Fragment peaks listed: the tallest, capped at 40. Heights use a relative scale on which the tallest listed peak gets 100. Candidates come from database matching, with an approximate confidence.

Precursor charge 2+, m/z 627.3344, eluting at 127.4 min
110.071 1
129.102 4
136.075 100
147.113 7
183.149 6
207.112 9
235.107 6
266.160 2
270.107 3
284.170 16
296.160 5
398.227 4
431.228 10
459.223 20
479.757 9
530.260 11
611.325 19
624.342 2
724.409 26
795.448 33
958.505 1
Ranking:
1) [Gln->pyro-Glu]-QLAYAINNVHK - 0.99
Elemental formula: C57H88N16O16; Calculated mass: 1252.6564 Da; Share of listed intensity explained: 96%; Bonds covered: 6 of 10; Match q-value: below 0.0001; Protein match: Small ribosomal subunit protein bS6 (rpsF, Q88DE8); Location: 46-56; Protein's organism: Pseudomonas putida; Residues whose order the peaks leave open: Q1-A3, N7-V9
Fragment ions: 110.07: H immonium | 129.10: y1-H2O | 136.08: Y immonium | 147.11: y1 | 207.11: b2-H2O | 235.11: AY internal | 266.16: y2-H2O | 284.17: y2 | 296.16: b3 | 398.23: y7²⁺ | 431.23: a4 | 459.22: b4 | 479.76: y8²⁺ | 530.26: b5 | 611.33: y5 | 724.41: y6 | 795.45: y7 | 958.51: y8

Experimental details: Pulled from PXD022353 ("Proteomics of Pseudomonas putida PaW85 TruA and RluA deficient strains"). Sample: Pseudomonas putida KT2440. Conditions of this sample: strain: PaW85 (KT2440 isogenic); material: whole cells; genotype: wild type; medium: M9 glucose + casamino acids; time: mid-log phase. Peptides were generated by digestion with trypsin. The experiment used LTQ Orbitrap XL as its mass spectrometer.